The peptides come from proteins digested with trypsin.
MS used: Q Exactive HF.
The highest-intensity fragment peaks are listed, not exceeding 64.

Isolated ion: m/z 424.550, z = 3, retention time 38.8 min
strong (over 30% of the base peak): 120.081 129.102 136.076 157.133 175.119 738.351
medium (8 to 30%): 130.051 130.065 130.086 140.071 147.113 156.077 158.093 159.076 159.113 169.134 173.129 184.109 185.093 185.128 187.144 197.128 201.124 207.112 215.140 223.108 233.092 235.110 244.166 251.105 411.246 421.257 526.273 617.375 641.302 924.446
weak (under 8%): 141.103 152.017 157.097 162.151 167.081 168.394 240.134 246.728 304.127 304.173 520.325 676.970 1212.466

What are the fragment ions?
175.12 y(1) +R | 411.25 y(3) +VH | 526.27 y(4) +D | 641.30 y(5) +D | 738.35 y(6) +P | 924.45 y(8) +SV | 185.13 b(2) +LA | 158.09 y(1)-NH3 | 157.13 a(2) | 136.08 imm. Y

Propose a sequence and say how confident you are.
LAYSVPDDVHR, confident

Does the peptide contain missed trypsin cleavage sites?
Zero.

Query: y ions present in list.
y1, y3, y4, y5, y6 and y8.

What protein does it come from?
tripeptidyl-peptidase II (ALT_1866, A0AAN4PDB9, Aspergillus lentulus), residues 159 to 169 (other genes whose proteins hold it: 2).

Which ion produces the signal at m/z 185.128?
m/z: 185.128 | Ion: b(2) | Description: the first 2 residues (LA), charge 1+